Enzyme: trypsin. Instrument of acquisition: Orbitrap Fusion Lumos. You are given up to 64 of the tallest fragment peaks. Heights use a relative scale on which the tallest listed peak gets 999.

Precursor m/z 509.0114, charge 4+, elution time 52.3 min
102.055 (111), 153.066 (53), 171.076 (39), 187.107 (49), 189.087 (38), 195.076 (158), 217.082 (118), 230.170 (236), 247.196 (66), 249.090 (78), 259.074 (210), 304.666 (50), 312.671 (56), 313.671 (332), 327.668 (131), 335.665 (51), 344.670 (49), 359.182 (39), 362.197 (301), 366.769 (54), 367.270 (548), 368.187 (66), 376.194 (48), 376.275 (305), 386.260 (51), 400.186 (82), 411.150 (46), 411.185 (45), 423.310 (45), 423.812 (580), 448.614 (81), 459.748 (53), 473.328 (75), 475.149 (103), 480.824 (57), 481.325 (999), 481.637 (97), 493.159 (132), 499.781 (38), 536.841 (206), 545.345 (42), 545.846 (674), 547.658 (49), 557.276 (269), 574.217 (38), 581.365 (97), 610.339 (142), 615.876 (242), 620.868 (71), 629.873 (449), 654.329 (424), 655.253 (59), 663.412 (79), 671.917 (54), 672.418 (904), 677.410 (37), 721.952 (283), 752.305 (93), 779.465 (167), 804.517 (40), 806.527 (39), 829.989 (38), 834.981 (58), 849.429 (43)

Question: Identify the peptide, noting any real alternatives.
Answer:
  [Acetyl]-SM[Oxidation]TDVLS[Phospho]AEDIK[TMT6plex]K[TMT6plex] - 99%

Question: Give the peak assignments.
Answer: 376.275 y1, 367.270 y2++, 423.812 y3++, 481.325 y4++, 545.846 y5++, 581.365 y6++, 493.159 b4, 536.841 y5-H2O++, 615.876 y7-H3PO4++, 672.418 y8-H3PO4++, 721.952 y9-H3PO4++, 779.465 y10-H3PO4++, 829.989 y11-H3PO4++, 259.074 b2-H2O, 475.149 b4-H2O, 574.217 b5-H2O, 102.055 a1, 249.090 a2, 189.087 int TD-CO, 217.082 int TD, 230.170 intact tag

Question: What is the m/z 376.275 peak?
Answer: m/z 376.275: y1, the last residue (K), charge 1+.

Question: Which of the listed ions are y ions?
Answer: y1, y2, y3, y4, y5 and y6.

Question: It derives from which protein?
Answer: Parvalbumin alpha (Pvalb, P32848), residues 2 to 14.